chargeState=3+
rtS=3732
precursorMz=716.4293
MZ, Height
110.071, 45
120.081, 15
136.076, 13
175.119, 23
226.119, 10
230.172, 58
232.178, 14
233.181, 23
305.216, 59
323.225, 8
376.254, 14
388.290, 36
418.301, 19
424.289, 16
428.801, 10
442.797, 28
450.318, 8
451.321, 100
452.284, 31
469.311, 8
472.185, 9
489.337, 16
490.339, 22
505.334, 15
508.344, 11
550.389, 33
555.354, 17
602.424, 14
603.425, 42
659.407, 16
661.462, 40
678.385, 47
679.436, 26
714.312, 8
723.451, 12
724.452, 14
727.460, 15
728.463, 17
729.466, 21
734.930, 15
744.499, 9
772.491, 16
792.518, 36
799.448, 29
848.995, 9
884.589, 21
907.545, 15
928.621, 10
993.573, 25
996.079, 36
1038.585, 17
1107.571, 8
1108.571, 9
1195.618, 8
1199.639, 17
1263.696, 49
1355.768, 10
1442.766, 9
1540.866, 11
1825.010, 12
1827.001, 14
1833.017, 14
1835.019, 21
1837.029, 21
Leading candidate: [TMTpro]-FK[TMTpro]PQMDLEVK[TMTpro] (99%)
Modifications: a TMTpro tag on the N-terminus, a TMTpro tag on K2 and a TMTpro tag on K10
Elemental formula: C80[13C]21H166N16[15N]6O25S
Calculated mass: 2146.2642 Da
Mass error: +0.9 ppm
Explained intensity: 42%
Protein: Centromere protein F (CENPF, P49454)
Taxon: Homo sapiens
Observed mass: 2146.266 Da
Specificity: one end was not made by the enzyme
Order not shown by the fragments: P3-Q4
Fragment ions: {"120.081": "Imm-F", "305.216": "whole tag", "424.289": "a1", "442.797": "b2++", "451.321": "y1", "452.284": "b1", "472.185": "int(PQMD)", "550.389": "y2", "555.354": "b4++", "678.385": "b6++", "679.436": "y3", "714.312": "int(PQMDLE)", "734.930": "b7++", "792.518": "y4", "799.448": "b8++", "884.589": "b2", "907.545": "y5", "1038.585": "y6", "1263.696": "y8", "1355.768": "b6"}

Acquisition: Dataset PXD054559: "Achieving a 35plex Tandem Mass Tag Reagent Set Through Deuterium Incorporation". The sample material stems from Homo sapiens. Sample details: material: cells. The proteins underwent trypsin digestion. Fragmentation method: HCD.